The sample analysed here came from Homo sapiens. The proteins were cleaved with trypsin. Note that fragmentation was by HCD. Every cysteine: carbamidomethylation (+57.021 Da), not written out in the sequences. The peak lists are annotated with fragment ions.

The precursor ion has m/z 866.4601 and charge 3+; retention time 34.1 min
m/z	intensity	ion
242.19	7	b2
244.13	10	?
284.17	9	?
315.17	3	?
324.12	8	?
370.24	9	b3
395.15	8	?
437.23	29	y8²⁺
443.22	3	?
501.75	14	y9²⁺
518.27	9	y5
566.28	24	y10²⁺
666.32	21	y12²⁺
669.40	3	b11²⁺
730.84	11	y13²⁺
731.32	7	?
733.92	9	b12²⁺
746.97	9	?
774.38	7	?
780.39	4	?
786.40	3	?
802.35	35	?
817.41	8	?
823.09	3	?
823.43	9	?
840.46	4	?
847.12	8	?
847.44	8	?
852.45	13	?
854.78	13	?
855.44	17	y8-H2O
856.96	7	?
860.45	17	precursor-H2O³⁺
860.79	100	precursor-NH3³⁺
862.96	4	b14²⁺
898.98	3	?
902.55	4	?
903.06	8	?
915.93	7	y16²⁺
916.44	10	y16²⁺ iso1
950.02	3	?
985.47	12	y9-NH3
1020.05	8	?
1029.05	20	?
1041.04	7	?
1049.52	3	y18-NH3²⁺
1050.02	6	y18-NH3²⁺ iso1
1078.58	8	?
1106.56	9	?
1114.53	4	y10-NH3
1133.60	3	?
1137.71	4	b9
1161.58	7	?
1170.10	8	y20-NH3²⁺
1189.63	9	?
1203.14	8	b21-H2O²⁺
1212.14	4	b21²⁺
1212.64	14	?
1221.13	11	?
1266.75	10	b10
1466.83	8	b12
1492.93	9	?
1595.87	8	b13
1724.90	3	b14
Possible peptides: {"LKQLKRQLEEAEEEAQRANASR": 0.99}
PTMs: none
Monoisotopic mass: 2596.3681 Da
Share of listed intensity explained: 55%
Cleavages seen: 11 of 21
Observed mass: 2596.358 Da